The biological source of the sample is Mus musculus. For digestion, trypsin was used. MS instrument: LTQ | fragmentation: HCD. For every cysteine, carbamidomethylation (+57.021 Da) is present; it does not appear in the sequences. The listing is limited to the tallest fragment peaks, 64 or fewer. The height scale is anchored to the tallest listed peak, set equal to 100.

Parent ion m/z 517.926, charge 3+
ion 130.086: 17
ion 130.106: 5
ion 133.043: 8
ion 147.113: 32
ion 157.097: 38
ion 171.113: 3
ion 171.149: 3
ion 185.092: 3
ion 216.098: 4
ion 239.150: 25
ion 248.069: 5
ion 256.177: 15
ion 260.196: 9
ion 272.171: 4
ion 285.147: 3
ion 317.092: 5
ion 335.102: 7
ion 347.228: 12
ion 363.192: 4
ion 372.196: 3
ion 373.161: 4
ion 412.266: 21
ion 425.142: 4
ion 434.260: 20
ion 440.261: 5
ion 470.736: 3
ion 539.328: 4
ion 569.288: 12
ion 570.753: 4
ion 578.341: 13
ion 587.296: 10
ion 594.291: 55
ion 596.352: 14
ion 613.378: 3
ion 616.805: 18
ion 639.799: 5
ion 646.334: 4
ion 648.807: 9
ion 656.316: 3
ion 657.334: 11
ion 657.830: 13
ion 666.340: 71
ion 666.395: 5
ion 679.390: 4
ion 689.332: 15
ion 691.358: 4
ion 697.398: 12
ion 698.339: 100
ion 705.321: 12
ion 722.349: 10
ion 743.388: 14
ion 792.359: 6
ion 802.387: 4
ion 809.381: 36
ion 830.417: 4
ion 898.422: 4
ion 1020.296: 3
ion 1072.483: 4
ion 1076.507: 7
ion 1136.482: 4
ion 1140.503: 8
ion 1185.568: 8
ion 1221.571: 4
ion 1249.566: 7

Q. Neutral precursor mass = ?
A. 1550.756 Da, from (m/z − 1.00728) × 3.

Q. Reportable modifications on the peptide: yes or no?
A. Yes, the peptide has oxidation on M7.

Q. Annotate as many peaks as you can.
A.
| m/z | ion |
|---|---|
| 130.086 | y1-NH3+ |
| 133.043 | imm. C(cam) |
| 147.113 | y1+ |
| 157.097 | b2+ |
| 185.092 | internal PS |
| 216.098 | internal SQ |
| 248.069 | internal CS |
| 256.177 | internal VR |
| 260.196 | y2+ |
| 317.092 | internal CSS-H2O |
| 335.102 | internal CSS |
| 347.228 | y3+ |
| 363.192 | b7-H2O++ |
| 372.196 | b7++ |
| 412.266 | b4+ |
| 434.260 | y4+ |
| 440.261 | internal VRPS |
| 470.736 | b9-H2O++ |
| 570.753 | y10++ |
| 578.341 | b6-H2O+ |
| 594.291 | y5+ |
| 596.352 | b6+ |
| 616.805 | y11-CH4SO++ |
| 639.799 | y11-H2O++ |
| 648.807 | y11++ |
| 666.340 | y12-CH4SO++ |
| 679.390 | b7-CH4SO+ |
| 689.332 | y12-H2O++ |
| 698.339 | y12++ |
| 705.321 | y6-NH3+ |
| 722.349 | y6+ |
| 743.388 | b7+ |
| 792.359 | y7-NH3+ |
| 809.381 | y7+ |
| 830.417 | b8+ |
| 1076.507 | y10-CH4SO+ |
| 1140.503 | y10+ |

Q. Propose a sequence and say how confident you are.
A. GVVRPSM(ox)SQCSSLK
Probability: 0.99

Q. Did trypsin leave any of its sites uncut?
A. No site was missed.

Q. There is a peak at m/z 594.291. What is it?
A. m/z 594.291 is labelled y5+, which refers to the last 5 residues (CSSLK), charge 1+.

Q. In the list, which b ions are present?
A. b2, b4, b6, b7 and b8.